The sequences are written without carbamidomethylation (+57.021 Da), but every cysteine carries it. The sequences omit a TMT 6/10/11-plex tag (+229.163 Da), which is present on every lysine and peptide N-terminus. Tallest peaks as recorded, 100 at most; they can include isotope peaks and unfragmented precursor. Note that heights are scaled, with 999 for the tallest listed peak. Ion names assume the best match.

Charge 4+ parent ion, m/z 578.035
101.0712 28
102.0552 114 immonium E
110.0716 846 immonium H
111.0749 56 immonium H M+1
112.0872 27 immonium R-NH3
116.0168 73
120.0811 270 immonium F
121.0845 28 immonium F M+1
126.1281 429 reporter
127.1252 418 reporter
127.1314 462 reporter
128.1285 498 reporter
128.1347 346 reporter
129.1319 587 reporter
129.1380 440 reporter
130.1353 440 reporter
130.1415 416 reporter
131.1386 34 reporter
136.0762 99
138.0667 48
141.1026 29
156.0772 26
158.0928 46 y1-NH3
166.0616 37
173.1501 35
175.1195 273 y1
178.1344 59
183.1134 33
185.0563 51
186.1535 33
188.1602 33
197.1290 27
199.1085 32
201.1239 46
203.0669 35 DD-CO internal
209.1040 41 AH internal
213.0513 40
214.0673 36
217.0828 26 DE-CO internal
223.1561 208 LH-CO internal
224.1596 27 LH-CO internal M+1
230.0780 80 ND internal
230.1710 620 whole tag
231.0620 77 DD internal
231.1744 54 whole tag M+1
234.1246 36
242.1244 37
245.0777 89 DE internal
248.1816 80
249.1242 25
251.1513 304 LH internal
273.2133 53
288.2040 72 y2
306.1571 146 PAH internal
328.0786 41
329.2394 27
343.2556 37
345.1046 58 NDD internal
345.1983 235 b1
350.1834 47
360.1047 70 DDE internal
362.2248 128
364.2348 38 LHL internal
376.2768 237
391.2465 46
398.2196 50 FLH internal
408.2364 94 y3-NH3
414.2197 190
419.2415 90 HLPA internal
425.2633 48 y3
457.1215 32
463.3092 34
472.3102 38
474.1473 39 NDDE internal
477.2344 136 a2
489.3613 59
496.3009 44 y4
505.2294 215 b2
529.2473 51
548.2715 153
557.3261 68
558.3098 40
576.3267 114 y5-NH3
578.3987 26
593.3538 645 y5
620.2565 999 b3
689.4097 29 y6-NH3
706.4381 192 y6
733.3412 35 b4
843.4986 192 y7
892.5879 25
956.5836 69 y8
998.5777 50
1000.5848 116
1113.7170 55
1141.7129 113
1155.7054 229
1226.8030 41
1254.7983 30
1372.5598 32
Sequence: DCDINDDEFLHLPAHLR - 0.99
Modifications: only the fixed ones; Calculated monoisotopic mass: 2308.1109 Da; Share of listed intensity explained: 79%; Bond coverage: 12 of 16; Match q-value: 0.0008; Protein: Mitochondrial import inner membrane translocase subunit Tim29 (TIMM29, Q9BSF4); Residues: 181-197; Order taken from the database: N5-F9

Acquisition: Biological source: Homo sapiens. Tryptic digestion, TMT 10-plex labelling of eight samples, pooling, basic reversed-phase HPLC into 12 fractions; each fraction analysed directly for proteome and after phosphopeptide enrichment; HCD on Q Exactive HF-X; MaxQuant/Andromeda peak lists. Experimental condition: strain: iPSC line with NKX2-1 GFP and SFTPC tdTomato reporters; material: iPSC-derived alveolar epithelial type 2 cells; genotype: doxycycline-inducible KRAS G12D in AAVS1; extract: whole proteome; tmt mix: doxycycline vs vehicle. The proteins were cleaved with trypsin. What were the spectra measured on? Q Exactive HF-X. Charge deconvolution was applied to those fragments whose charge was readable.